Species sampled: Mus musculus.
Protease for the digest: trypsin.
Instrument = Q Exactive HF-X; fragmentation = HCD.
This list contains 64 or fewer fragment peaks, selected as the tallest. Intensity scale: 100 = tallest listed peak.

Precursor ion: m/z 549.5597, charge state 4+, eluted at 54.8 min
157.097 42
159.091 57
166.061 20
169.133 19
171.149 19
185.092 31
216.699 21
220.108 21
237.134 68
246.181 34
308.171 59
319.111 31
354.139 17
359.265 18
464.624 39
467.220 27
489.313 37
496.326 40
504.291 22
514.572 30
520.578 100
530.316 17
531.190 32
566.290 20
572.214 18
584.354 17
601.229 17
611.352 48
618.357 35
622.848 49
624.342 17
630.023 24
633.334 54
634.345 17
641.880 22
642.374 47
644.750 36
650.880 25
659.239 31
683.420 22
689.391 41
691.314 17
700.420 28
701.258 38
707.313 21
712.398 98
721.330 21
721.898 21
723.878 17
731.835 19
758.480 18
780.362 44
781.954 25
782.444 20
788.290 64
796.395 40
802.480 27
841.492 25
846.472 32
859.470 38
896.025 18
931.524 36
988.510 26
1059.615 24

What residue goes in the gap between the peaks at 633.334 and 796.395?
The gap equals 163.061 and corresponds to tyrosine (Y), which has a residue mass of 163.063.

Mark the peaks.
y4 (489.313); y5 (618.357); y6 (689.391); y7 (802.480); y8 (931.524); y9 (1059.615); y9^2 (530.316); y11^2 (650.880); y12^2 (700.420); y13^2 (781.954); y14^2 (846.472); y16^3 (630.023); b2 (237.134); b3 (308.171); b5 (504.291); b6 (633.334); b7 (796.395); y11-18^2 (641.880); y11-17^2 (642.374); b11-17^2 (624.342)

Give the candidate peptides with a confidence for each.
#1 VHAPVEYVQIKEIAESVRK | 99%

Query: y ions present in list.
y4, y5, y6, y7, y8, y9, y11, y12, y13, y14 and y16.